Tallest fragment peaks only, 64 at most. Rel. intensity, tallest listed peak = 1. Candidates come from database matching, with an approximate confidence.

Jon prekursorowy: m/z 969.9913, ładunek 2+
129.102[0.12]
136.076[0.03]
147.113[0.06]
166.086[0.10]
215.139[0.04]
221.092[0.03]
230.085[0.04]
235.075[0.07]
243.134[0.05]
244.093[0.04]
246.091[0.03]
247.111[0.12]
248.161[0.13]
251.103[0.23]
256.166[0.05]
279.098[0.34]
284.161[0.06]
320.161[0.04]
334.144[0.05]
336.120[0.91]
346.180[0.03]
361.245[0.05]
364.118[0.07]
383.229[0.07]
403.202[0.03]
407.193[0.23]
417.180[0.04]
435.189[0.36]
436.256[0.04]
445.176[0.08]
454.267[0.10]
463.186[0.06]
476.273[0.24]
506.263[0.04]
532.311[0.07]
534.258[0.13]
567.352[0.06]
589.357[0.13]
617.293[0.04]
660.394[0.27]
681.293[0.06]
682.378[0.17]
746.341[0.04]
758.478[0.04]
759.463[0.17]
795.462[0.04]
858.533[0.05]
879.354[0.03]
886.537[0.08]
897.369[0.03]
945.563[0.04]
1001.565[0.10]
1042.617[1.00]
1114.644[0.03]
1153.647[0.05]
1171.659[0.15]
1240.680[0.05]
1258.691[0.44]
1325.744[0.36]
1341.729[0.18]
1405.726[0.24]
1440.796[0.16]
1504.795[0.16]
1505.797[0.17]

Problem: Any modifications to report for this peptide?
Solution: Yes, it bears oxidation on M6.

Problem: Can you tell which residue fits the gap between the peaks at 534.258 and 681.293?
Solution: They sit 147.035 apart, and that matches methionine (M) with oxidation (residue mass 147.035).

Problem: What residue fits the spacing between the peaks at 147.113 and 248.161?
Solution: The residue matching the gap of 101.048 is threonine (T), residue mass 101.048.

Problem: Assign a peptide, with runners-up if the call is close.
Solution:
1. DYGVVM(+15.99)SEPSVVAIDITK 0.99

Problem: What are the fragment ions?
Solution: 129.102 y1-18, 136.076 imm(Y), 147.113 y1, 215.139 internal IT, 221.092 internal YG, 235.075 internal M(+15.99)S, 247.111 internal VM(+15.99), 248.161 y2, 251.103 a2, 256.166 internal GVV, 279.098 b2, 284.161 internal PSV, 320.161 internal YGV, 334.144 internal VM(+15.99)S, 336.120 b3, 346.180 internal VVM(+15.99), 361.245 y3, 364.118 internal M(+15.99)SE, 383.229 internal PSVV, 403.202 internal GVVM(+15.99), 407.193 a4, 417.180 b4-18, 435.189 b4, 454.267 internal PSVVA, 463.186 internal VM(+15.99)SE, 476.273 y4, 506.263 a5, 534.258 b5, 567.352 internal PSVVAI, 589.357 y5, 617.293 b6-64, 660.394 y6, 681.293 b6, 759.463 y7, 858.533 y8, 879.354 b8-18, 897.369 b8, 945.563 y9, 1042.617 y10, 1153.647 y11-18, 1171.659 y11, 1240.680 y12-18, 1258.691 y12, 1341.729 y13-64, 1405.726 y13, 1440.796 y14-64, 1504.795 y14, 1505.797 y14 iso1

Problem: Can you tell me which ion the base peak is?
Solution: m/z 1042.617 is due to y10, that is, the last 10 residues (PSVVAIDITK), charge 1+.

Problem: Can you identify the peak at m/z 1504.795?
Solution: m/z: 1504.795 | Ion: y14 | Description: the last 14 residues (VMSEPSVVAIDITK), charge 1+

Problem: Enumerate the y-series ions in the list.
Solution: y1, y2, y3, y4, y5, y6, y7, y8, y9, y10, y11, y12, y13 and y14.

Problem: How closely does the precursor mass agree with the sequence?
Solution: From the calculated m/z, 969.9901, an error of +1.3 ppm follows.